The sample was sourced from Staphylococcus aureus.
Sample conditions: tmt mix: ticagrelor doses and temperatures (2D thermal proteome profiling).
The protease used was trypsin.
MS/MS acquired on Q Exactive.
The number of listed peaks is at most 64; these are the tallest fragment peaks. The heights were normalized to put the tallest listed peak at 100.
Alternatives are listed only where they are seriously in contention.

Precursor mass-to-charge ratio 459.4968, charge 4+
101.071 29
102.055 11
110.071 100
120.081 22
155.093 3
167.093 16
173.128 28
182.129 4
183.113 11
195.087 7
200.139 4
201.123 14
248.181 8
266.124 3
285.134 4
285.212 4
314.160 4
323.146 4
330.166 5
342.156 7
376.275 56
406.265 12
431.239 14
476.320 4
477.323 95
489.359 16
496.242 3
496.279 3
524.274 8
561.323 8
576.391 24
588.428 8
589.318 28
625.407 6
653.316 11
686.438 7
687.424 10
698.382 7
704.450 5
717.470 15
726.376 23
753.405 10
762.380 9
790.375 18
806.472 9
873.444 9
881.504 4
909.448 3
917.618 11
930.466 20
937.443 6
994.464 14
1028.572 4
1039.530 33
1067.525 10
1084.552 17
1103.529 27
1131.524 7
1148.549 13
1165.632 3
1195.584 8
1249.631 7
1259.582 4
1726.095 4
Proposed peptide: [TMT6plex]-M[Oxidation]FEHFGHQVTK[TMT6plex] (confident)
PTMs: a TMT 6/10/11-plex tag on the N-terminus, oxidation on M1 and a TMT 6/10/11-plex tag on K11
Chemical formula: C78[13C]8H129N19[15N]2O21S
Precursor mass error: -1.1 ppm
Intensity explained: 75%
Cleavages seen: 9 of 10
Observed mass: 1833.958 Da
Order taken from the database: M1-F2
Marked peaks:
101.071 29 Imm-Q
102.055 11 Imm-E
110.071 100 Imm-H
120.081 22 Imm-F
155.093 3 ?
167.093 16 internal GH-CO
173.128 28 internal VT-CO
182.129 4 ?
183.113 11 internal VT-H2O
195.087 7 internal GH
200.139 4 ?
201.123 14 internal VT
248.181 8 ?
266.124 3 internal HQ
285.134 4 internal HF
285.212 4 ?
314.160 4 ?
323.146 4 internal GHQ
330.166 5 ?
342.156 7 internal HFG
376.275 56 y1
406.265 12 ?
431.239 14 ?
476.320 4 ?
477.323 95 y2
489.359 16 ?
496.242 3 ?
496.279 3 a2
524.274 8 b2
561.323 8 ?
576.391 24 y3
588.428 8 ?
589.318 28 b3-CH4SO
625.407 6 ?
653.316 11 b3
686.438 7 y4-H2O
687.424 10 y4-NH3
698.382 7 ?
704.450 5 y4
717.470 15 ?
726.376 23 b4-CH4SO
753.405 10 ?
762.380 9 a4
790.375 18 b4
806.472 9 ?
873.444 9 b5-CH4SO
881.504 4 y6-NH3
909.448 3 a5
917.618 11 ?
930.466 20 b6-CH4SO
937.443 6 b5
994.464 14 b6
1028.572 4 y7-NH3
1039.530 33 ?
1067.525 10 b7-CH4SO
1084.552 17 ?
1103.529 27 a7
1131.524 7 b7
1148.549 13 ?
1165.632 3 y8-NH3
1195.584 8 b8-CH4SO
1249.631 7 ?
1259.582 4 b8
1726.095 4 ?